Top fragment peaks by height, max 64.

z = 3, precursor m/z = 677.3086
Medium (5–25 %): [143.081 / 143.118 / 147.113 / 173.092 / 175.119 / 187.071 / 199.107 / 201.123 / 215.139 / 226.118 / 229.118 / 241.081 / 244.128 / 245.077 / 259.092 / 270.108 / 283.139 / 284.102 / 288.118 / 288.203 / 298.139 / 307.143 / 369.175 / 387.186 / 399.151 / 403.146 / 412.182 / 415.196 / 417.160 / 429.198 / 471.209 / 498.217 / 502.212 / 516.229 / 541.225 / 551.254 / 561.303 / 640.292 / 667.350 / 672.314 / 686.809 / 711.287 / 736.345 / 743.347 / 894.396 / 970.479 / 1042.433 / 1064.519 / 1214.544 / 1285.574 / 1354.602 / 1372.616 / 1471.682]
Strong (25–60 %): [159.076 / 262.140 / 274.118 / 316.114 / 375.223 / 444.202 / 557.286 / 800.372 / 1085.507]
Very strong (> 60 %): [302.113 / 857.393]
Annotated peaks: 147.113 y(1) +K; 307.143 y(2) +C[Carbamidomethyl]; 444.202 y(3) +H; 557.286 y(4) +L; 672.314 y(5) +D; 743.347 y(6) +A; 800.372 y(7) +G; 857.393 y(8) +G; 429.198 y(8)^2+; 970.479 y(9) +L; 1085.507 y(10) +D; 1214.544 y(11) +E; 1285.574 y(12) +A; 1372.616 y(13) +S; 686.809 y(13)^2+; 1471.682 y(14) +V; 736.345 y(14)^2+; 143.081 b(2) +AA; 244.128 b(3) +T; 1354.602 y(13)-H2O; 226.118 b(3)-H2O; 283.139 b(4)-H2O; 412.182 b(5)-H2O; 541.225 b(6)-H2O; 640.292 b(7)-H2O; 1042.433 b(11)-H2O; 159.076 internal TG; 173.092 internal AT; 187.071 internal GE; 201.123 internal EV-CO; 229.118 internal EV; 241.081 internal EE-H2O; 245.077 internal ED; 259.092 internal EE; 270.108 internal TGE-H2O; 288.118 internal TGE; 316.114 internal GEE; 387.186 internal EVSA; 403.146 internal SAED; 417.160 internal TGEE
Candidates:
1. AATGEEVSAEDLGGADLHC[Carbamidomethyl]K, very strong, 99%
Calculated mass: 2028.9058 Da | Explained intensity: 63% | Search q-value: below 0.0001 | Protein match: Methylcrotonoyl-CoA carboxylase beta chain, mitochondrial (mccc2, A0A8C4H512) | Position in protein: 250-269 | Species: Dicentrarchus labrax | Measured neutral mass: 2028.904 Da | Order taken from the database: G4-E6

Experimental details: Taxon: Dicentrarchus labrax. Sample details: material: liver; time: 85 days of feeding. Enzyme: trypsin. The experiment used Q Exactive as its mass spectrometer.